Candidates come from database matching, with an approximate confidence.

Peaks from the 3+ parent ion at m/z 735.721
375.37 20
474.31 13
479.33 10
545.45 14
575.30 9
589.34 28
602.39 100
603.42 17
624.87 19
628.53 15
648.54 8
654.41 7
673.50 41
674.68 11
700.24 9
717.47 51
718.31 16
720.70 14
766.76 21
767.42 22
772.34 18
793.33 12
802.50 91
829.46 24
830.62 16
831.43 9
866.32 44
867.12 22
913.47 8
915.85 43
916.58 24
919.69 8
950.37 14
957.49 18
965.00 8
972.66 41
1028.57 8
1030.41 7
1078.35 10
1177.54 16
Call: YLSENETLQVAQGVAGAVLDK [99%]
Mods: none | Matched intensity: 82% | Protein match: Inosine-5'-monophosphate dehydrogenase (P50098) | Species: Trypanosoma brucei | Precursor neutral mass: 2204.141 Da | Order not fixed by the main ion series: Y1-L2, S3-L8
Peak identities:
375.37	y3+
474.31	y4+
545.45	y5+
602.39	y6+
673.50	y7+
772.34	y8+
829.46	y9+
957.49	y10+
479.33	y10++
1028.57	y11+
628.53	y13++
965.00	y19++
950.37	b8+
1078.35	b9+
1177.54	b10+
624.87	b11++
717.47	b13++
766.76	b14++
802.50	b15++
866.32	b17++
915.85	b18++
972.66	b19++
1030.41	b20++
793.33	b15-H2O++
589.34	b10++ or b5-H2O+
603.42	y6+ 13C
674.68	y7+ 13C
830.62	y9+ 13C

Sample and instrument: The sample was obtained from Trypanosoma brucei. Cell lysate passed over TbUMSBP2 affinity column; high-salt eluates separated by SDS-PAGE, bands excised and trypsin-digested; peptides analysed by LC-MS/MS on LTQ Orbitrap. Recorded for this sample: material: cell lysate; treatment: affinity pull-down with TbUMSBP2 bait; extract: high-salt eluate, SDS-PAGE gel band, tryptic digest. Digest: trypsin. Fragment spectra were generated by CID and measured on LTQ Orbitrap. Fragment masses are of low resolution, good to about 0.5 m/z.